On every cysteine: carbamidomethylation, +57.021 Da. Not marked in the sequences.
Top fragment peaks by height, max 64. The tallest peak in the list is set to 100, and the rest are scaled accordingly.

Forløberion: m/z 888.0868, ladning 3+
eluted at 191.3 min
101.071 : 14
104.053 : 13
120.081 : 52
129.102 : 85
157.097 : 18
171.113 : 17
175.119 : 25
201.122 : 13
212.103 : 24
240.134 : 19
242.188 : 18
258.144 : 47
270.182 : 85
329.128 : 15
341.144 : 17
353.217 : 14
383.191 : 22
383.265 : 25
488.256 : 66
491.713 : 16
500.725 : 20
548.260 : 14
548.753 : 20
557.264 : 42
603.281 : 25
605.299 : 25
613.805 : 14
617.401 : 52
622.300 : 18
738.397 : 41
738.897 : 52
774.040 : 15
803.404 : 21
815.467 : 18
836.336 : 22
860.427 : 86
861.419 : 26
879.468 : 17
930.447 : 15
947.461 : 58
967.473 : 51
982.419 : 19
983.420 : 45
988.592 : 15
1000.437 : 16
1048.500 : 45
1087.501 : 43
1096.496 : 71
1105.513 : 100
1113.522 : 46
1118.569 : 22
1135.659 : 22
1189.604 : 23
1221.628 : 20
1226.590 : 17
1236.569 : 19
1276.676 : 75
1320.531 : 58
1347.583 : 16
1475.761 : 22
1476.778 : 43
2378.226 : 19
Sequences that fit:
- QPEHVMMFLLAEMGTSGSLDGQQR [99%]
Modifications: none; Calculated monoisotopic mass: 2661.2349 Da; Intensity explained: 52%; Backbone bonds with an ion: 12 of 23; Order taken from the database: Q1-F8, A11-E12, S18-L19, G21-Q23
Interpreted peaks:
- y11, 1105.513
- y8, 860.427
- b9-NH3, 1096.496
- y4, 488.256
- y9, 947.461
- Imm-F, 120.081
- internal-GSL, 258.144
- b9, 1113.522
- b8-NH3, 983.420
- y10, 1048.500
- y11-H2O, 1087.501
- b9²⁺, 557.264
- b10-NH3²⁺, 605.299
- y1, 175.119
- y5, 603.281
- b7-NH3, 836.336
- y7, 803.404
- b9-NH3²⁺, 548.753
- b8²⁺, 500.725
- internal-GSL-H2O, 240.134
- b8-H2O, 982.419
- y12, 1236.569
- b10, 1226.590
- b8-H2O²⁺, 491.713
- b8, 1000.437
- y13-H2O, 1347.583
- b10²⁺, 613.805
- b9-H2O²⁺, 548.260
- a1, 101.071
- internal-SL, 201.122
- Imm-M, 104.053

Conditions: The protease here was trypsin. Instrument used: Q Exactive.